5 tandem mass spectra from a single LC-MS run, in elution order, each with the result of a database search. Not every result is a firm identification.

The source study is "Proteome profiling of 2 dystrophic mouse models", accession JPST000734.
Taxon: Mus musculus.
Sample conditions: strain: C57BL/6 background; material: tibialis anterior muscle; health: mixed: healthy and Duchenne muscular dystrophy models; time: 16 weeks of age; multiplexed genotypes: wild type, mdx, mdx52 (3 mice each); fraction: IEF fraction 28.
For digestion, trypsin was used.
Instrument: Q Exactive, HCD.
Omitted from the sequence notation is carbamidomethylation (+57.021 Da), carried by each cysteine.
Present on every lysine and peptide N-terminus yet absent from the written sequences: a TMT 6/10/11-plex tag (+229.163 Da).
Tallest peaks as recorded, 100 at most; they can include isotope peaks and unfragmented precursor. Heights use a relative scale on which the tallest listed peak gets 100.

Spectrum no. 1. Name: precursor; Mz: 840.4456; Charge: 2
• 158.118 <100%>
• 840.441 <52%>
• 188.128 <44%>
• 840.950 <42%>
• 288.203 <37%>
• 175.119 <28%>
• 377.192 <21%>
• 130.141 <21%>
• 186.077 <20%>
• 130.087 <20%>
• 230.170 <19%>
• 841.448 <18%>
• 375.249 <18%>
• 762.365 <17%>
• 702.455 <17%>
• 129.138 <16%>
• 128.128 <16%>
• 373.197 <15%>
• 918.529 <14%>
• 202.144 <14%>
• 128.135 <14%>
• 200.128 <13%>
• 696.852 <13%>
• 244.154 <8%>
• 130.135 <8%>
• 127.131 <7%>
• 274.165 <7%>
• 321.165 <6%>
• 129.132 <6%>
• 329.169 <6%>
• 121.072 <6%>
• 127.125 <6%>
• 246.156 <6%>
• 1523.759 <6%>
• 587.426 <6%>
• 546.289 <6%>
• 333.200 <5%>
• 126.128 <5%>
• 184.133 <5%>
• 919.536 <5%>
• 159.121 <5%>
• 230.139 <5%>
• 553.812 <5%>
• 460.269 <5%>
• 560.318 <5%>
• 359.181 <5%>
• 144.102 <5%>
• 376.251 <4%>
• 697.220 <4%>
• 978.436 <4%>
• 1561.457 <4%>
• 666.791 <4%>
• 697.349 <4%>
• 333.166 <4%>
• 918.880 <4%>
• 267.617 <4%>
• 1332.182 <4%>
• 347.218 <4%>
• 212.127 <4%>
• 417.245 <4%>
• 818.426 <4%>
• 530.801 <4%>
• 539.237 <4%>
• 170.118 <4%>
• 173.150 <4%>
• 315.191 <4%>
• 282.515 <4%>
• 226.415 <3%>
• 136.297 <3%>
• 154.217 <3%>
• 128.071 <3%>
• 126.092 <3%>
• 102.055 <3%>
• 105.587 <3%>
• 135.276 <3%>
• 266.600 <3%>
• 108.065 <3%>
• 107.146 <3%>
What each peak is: Imm-E (102.055), reporter ion (126.128), reporter ion (127.125), reporter ion (127.131), reporter ion (128.128), reporter ion (128.135), reporter ion (129.132), reporter ion (129.138), reporter ion (130.135), reporter ion (130.141), y1 (175.119), intact tag (230.170), y2 (288.203), y3 (417.245), y4 (546.289), b1 (587.426), b8 2+ (696.852), b8 2+ iso1 (697.349), b2 (702.455), y6 (762.365), p 2+ (840.441), p 2+ iso1 (840.950), p 2+ iso2 (841.448), b4 (918.529), b4 iso1 (919.536), y8 (978.436)
First choice: KDTDSEEEIR
Reliability: 99%
Modified residues: only the fixed ones
Elemental formula: C64[13C]8H120N16[15N]2O27
Monoisotopic mass: 1678.8779 Da
Stretches of unproven order: T3-D4, S5-E6

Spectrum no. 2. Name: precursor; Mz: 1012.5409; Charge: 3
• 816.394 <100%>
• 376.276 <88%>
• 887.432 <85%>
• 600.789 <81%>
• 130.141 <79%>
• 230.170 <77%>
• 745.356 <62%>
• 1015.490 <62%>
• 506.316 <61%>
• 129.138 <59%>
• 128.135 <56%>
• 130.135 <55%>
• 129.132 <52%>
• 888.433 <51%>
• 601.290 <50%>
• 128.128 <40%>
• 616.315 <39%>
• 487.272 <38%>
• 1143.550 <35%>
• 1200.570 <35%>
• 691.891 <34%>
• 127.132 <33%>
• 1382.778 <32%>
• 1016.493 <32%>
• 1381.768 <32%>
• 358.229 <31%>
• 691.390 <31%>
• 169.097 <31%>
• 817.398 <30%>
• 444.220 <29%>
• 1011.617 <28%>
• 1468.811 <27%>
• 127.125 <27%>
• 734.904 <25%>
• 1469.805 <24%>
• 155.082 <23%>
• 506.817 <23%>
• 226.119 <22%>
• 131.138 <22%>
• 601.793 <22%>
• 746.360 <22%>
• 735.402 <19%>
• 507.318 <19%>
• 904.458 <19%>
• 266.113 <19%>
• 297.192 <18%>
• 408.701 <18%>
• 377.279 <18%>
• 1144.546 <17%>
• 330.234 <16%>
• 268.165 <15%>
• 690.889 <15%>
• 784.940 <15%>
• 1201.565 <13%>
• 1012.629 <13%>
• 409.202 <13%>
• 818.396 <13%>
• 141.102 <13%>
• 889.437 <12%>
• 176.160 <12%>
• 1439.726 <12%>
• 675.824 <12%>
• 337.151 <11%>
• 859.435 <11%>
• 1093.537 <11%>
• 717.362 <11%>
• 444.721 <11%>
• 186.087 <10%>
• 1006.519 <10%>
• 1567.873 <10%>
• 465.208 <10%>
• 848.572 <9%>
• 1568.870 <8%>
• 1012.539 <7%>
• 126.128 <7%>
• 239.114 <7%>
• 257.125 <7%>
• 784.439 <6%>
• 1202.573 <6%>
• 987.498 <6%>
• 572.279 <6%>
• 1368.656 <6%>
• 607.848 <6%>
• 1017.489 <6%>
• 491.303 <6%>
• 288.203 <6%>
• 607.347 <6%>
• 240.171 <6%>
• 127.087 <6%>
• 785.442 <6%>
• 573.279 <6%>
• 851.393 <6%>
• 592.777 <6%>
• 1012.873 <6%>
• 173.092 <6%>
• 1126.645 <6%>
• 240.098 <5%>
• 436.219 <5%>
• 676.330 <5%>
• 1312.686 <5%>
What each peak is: reporter ion (126.128), int(GP-CO) (127.087), reporter ion (127.125), reporter ion (127.132), reporter ion (128.128), reporter ion (128.135), reporter ion (129.132), reporter ion (129.138), reporter ion (130.135), reporter ion (130.141), reporter ion (131.138), int(PA-CO) (141.102), int(GP) (155.082), int(PA) (169.097), int(QG) (186.087), int(GPA) (226.119), intact tag (230.170), int(QQ) (257.125), int(PAV) (268.165), a1 (330.234), b1 (358.229), y1 (376.276), y1 iso1 (377.279), b2 (487.272), y2 (491.303), y4 2+ (506.316), y4 2+ iso1 (506.817), y4 2+ iso2 (507.318), y6 2+ (607.347), y6 2+ iso1 (607.848), b3 (616.315), y8 2+ (691.390), y8 2+ iso1 (691.891), a4 (717.362), y9 2+ (734.904), y9 2+ iso1 (735.402), b4 (745.356), b4 iso1 (746.360), y10 2+ (784.439), y10 2+ iso1 (784.940), y10 2+ iso2 (785.442), b5 (816.394), b5 iso1 (817.398), b5 iso2 (818.396), a6 (859.435), b6 (887.432), b6 iso1 (888.433), b6 iso2 (889.437), a7 (987.498), p-NH3 3+ (1006.519), b7 (1015.490), b7 iso1 (1016.493), b7 iso2 (1017.489), y5 (1126.645), b8 (1143.550), b8 iso1 (1144.546), b9 (1200.570), b9 iso1 (1201.565), b9 iso2 (1202.573), b11 (1368.656), y8 (1381.768), y8 iso1 (1382.778), y9 (1468.811), y9 iso1 (1469.805), y10 (1567.873), y10 iso1 (1568.870)
First choice: QEEEAAQQGPAVVSPASDYKDK at M+1
Reliability: 99%
Modified residues: only the fixed ones
Elemental formula: C123[13C]12H215N30[15N]3O45
Monoisotopic mass: 3033.5863 Da
Stretches of unproven order: P10-A11, P15-A16, Y19-K20

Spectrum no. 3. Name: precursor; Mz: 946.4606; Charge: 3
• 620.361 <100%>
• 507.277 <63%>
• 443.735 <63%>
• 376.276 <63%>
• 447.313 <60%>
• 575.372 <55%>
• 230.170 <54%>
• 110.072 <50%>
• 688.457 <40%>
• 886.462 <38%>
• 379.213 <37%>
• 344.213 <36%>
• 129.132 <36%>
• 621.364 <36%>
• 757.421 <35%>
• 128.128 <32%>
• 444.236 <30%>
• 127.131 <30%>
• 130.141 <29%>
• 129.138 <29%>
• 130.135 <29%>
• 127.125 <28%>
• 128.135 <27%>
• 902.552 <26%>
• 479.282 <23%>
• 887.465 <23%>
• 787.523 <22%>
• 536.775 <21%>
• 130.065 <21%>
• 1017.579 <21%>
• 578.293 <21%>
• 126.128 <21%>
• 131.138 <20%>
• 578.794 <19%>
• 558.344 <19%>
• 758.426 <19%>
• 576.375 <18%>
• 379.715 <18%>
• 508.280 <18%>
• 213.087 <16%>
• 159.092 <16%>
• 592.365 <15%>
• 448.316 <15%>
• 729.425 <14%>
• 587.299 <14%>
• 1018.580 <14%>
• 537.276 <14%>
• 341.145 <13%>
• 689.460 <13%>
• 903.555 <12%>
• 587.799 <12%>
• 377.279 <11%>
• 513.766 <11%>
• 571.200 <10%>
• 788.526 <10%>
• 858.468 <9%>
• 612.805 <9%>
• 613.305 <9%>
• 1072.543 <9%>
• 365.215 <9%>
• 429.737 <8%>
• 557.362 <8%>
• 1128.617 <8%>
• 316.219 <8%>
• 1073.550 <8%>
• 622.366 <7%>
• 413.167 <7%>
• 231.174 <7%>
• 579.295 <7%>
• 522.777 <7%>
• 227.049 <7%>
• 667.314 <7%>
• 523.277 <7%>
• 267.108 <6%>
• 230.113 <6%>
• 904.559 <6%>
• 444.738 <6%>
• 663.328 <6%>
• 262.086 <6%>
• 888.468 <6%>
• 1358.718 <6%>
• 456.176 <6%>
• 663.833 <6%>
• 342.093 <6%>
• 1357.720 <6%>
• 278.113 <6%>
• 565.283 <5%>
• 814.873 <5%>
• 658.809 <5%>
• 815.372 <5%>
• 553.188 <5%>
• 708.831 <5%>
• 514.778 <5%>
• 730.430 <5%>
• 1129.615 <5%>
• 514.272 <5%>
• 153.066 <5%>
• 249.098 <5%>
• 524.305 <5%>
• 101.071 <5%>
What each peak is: Imm-Q (101.071), Imm-H (110.072), reporter ion (126.128), reporter ion (127.125), reporter ion (127.131), reporter ion (128.128), reporter ion (128.135), reporter ion (129.132), reporter ion (129.138), reporter ion (130.135), reporter ion (130.141), reporter ion (131.138), Imm-W (159.092), int(PD) (213.087), intact tag (230.170), intact tag iso1 (231.174), int(HE-H2O) (249.098), int(TC) (262.086), int(HE) (267.108), a1 (316.219), int(PDQ) (341.145), b1 (344.213), y1 (376.276), y1 iso1 (377.279), b4 2+ (379.213), b4 2+ iso1 (379.715), b5 2+ (443.735), b5 2+ iso1 (444.236), b5 2+ iso2 (444.738), y2 (447.313), y2 iso1 (448.316), int(PDQN(deam)) (456.176), a2 (479.282), b2 (507.277), b2 iso1 (508.280), b6 2+ (536.775), b6 2+ iso1 (537.276), y3-H2O (557.362), y3-NH3 (558.344), int(PDQN(deam)D) (571.200), y3 (575.372), y3 iso1 (576.375), b7-H2O 2+ (578.293), b7-H2O 2+ iso1 (578.794), b7-H2O 2+ iso2 (579.295), b7 2+ (587.299), b7 2+ iso1 (587.799), a3 (592.365), b3 (620.361), b3 iso1 (621.364), b3 iso2 (622.366), b8 2+ (667.314), y4 (688.457), y4 iso1 (689.460), a4 (729.425), a4 iso1 (730.430), b4 (757.421), b4 iso1 (758.426), y5 (787.523), y5 iso1 (788.526), a5 (858.468), b5 (886.462), b5 iso1 (887.465), b5 iso2 (888.468), y6 (902.552), y6 iso1 (903.555), y6 iso2 (904.559), y7 (1017.579), y7 iso1 (1018.580), b6 (1072.543), b6 iso1 (1073.550), y8-NH3 (1128.617), y8-NH3 iso1 (1129.615), y10 (1357.720), y10 iso1 (1358.718)
First choice: NYLHEWTCM(ox)PDQN(deam)DVIQAK
Reliability: 99%
Modified residues: oxidation on M9 and deamidation on N13
Elemental formula: C118[13C]8H191N29[15N]2O39S2
Monoisotopic mass: 2836.3566 Da
Stretches of unproven order: P10-Q12

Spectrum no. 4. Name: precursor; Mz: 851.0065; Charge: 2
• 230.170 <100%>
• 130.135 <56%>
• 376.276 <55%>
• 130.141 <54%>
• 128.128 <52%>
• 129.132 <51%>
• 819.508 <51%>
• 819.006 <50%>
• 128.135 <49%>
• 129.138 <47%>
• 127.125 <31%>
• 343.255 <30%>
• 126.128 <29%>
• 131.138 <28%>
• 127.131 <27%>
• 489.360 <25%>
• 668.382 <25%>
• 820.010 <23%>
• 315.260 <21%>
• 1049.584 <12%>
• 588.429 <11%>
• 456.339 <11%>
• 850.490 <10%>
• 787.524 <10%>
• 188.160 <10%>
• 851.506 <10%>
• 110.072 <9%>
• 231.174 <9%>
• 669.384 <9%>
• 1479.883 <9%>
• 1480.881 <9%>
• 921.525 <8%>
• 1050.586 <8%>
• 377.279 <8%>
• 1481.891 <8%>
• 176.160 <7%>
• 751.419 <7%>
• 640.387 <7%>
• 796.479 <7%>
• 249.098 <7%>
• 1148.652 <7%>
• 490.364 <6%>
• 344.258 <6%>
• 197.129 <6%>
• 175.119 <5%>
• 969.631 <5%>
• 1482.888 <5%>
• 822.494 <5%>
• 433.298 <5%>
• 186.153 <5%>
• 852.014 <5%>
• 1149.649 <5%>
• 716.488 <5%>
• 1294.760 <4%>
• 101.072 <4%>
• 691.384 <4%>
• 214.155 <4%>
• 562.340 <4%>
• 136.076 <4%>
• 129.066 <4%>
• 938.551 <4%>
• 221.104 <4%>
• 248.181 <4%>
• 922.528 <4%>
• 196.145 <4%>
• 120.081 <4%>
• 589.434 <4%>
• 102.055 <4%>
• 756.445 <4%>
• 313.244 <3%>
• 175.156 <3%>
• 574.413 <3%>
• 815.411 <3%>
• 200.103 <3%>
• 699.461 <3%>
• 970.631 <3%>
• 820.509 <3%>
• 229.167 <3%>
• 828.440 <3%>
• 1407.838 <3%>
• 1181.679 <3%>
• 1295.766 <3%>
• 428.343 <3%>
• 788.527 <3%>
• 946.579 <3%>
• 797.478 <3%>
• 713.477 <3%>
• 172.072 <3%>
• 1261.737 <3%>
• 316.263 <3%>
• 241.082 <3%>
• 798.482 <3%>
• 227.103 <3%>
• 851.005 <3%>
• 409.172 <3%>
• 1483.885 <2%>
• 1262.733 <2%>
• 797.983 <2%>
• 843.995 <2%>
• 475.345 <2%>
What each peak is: Imm-Q (101.072), reporter ion (126.128), reporter ion (127.125), reporter ion (127.131), reporter ion (128.128), reporter ion (128.135), reporter ion (129.132), reporter ion (129.138), reporter ion (130.135), reporter ion (130.141), reporter ion (131.138), intact tag (230.170), intact tag iso1 (231.174), a1 (315.260), a1 iso1 (316.263), b1 (343.255), b1 iso1 (344.258), y1 (376.276), y1 iso1 (377.279), a2 (428.343), b2 (456.339), y2 (489.360), y2 iso1 (490.364), y3 (588.429), y3 iso1 (589.434), a4 (640.387), b4 (668.382), b4 iso1 (669.384), y4-NH3 (699.461), y4 (716.488), b5-CH4SO (751.419), y5 (787.524), y5 iso1 (788.527), b5 (815.411), p-CH4SO 2+ (819.006), p-CH4SO 2+ iso1 (819.508), p-CH4SO 2+ iso2 (820.010), p-CH4SO 2+ iso3 (820.509), b6-CH4SO (850.490), p 2+ (851.005), b7-CH4SO (921.525), b7-CH4SO iso1 (922.528), y7-CH4SO (969.631), y7-CH4SO iso1 (970.631), b8-CH4SO (1049.584), b8-CH4SO iso1 (1050.586), y8 (1148.652), y8 iso1 (1149.649), y9-CH4SO (1181.679), b10-CH4SO (1261.737), b10-CH4SO iso1 (1262.733), y10-CH4SO (1294.760), y10-CH4SO iso1 (1295.766)
First choice: LID(-h2o)DM(ox)VAQVLK
Reliability: 85%
Other contenders: LIDD(-h2o)M(ox)VAQVLK [5%]
Modified residues: dehydration on D3 and oxidation on M5
Elemental formula: C71[13C]8H135N15[15N]2O21S
Monoisotopic mass: 1699.9948 Da
Stretches of unproven order: none

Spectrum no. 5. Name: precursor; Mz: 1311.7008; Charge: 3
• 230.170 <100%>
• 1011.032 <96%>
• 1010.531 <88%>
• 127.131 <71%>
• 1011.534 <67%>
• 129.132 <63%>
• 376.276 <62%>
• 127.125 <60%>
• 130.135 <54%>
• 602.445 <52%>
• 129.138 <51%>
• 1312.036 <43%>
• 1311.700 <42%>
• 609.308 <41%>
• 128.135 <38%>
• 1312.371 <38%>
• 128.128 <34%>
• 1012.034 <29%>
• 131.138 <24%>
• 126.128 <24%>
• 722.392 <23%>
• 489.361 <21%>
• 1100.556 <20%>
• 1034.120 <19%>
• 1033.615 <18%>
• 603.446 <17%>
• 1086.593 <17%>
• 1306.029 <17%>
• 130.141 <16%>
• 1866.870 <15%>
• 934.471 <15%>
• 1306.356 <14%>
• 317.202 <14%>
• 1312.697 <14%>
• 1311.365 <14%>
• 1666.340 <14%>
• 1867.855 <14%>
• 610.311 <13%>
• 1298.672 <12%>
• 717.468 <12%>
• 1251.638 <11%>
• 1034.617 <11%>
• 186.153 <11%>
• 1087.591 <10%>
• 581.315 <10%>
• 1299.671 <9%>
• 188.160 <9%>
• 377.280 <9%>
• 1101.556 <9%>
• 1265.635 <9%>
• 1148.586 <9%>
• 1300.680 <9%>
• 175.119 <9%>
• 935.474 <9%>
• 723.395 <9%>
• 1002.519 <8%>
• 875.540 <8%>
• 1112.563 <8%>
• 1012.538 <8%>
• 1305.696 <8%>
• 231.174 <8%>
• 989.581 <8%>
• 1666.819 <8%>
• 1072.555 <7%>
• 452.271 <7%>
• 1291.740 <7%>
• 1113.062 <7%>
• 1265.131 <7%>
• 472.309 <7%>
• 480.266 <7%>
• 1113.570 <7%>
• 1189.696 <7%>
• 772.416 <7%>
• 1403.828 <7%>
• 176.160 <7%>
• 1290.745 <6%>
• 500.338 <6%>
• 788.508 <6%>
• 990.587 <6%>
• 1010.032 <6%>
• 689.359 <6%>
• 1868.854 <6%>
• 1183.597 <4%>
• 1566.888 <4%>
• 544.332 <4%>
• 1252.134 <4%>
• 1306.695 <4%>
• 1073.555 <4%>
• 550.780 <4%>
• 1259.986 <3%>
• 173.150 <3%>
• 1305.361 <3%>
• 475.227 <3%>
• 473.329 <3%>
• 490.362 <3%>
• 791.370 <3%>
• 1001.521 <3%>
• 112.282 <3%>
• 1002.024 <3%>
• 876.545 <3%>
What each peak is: no ion series assigned
First choice: no confident match